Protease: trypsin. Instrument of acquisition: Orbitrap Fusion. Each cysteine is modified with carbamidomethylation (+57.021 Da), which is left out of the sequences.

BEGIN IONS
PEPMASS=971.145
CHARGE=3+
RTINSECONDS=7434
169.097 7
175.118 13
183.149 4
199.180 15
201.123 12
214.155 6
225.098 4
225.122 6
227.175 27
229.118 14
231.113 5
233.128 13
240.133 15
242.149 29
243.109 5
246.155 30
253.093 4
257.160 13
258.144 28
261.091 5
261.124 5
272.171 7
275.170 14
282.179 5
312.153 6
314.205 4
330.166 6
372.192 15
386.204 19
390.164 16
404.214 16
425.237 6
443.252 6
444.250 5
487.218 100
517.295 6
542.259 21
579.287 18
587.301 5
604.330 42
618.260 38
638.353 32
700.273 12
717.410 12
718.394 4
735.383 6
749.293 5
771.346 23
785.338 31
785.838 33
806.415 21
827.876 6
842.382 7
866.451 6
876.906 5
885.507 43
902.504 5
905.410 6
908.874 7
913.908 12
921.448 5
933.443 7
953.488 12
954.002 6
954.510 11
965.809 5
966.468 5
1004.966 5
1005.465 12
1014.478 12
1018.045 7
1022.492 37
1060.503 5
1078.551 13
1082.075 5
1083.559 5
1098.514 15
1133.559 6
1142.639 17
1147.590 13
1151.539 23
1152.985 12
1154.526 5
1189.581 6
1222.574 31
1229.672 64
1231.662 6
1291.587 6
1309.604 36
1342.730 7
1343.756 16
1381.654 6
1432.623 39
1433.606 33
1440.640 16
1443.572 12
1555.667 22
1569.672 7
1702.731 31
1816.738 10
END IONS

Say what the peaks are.
y2 +QK 275.170, y3 +E 404.214, y4 +I 517.295, y5 +S 604.330, y6 +I 717.410, y8 +PA 885.507, y8++ 443.252, y11 +GLS 1142.639, y12 +S 1229.672, y18++ 953.488, y20++ +EK 1082.075, y21++ +M 1147.590, b3 +(-17.03)-QFL 372.192, b4 +D 487.218, b5 +M 618.260, b6 +M 749.293, b12 1432.623, b13 +H 1569.672, b13++ 785.338, b16++ +ISG 913.908, y2-H2O 257.160, y2-NH3 258.144, y3-H2O 386.204, y5-NH3 587.301, b18-H2O++ 1004.966, b18-NH3++ 1005.465, a2 231.113, internal PAI 282.179, internal PDV 312.153, internal ISI 314.205, internal SIE 330.166, b13++ iso1 785.838

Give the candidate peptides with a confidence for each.
(-17.03)-QFLDMMEKPDVDHISGLSPAISIEQK, 0.99

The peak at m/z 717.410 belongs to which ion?
The ion at m/z 717.410 is y6, corresponding to the last 6 residues (ISIEQK), charge 1+.

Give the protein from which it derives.
UvrABC system protein A (uvrA, Q5LRB1, Ruegeria pomeroyi), residues 66 to 91.

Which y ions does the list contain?
y2, y3, y4, y5, y6, y8, y11, y12, y18, y20 and y21.